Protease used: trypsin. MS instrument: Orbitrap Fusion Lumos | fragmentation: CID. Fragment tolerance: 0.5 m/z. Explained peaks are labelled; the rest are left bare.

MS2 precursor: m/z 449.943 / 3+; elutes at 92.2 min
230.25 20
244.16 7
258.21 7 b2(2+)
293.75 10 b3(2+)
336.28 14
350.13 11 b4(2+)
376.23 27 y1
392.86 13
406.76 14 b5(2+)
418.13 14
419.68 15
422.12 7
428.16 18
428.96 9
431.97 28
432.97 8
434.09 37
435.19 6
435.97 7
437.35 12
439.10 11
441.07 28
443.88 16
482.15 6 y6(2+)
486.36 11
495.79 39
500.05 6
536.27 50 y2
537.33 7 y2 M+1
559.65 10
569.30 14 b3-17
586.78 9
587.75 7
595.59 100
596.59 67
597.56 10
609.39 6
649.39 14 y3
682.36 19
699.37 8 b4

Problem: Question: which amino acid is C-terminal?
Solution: K (lysine).

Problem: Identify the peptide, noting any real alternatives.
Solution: [TMT6plex]-REAIIC[Carbamidomethyl]K[TMT6plex], high, 99%

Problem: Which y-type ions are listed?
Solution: y1, y2, y3 and y6.

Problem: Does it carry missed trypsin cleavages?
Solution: The peptide has 1, after R1.

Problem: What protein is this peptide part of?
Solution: Isocitrate dehydrogenase [NADP] cytoplasmic (Idh1, P41562), residues 109 to 115 (other genes whose proteins hold it: 1).

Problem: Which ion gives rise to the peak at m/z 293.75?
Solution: The peak at m/z 293.75 belongs to b3(2+), i.e. the first 3 residues (REA), charge 2+.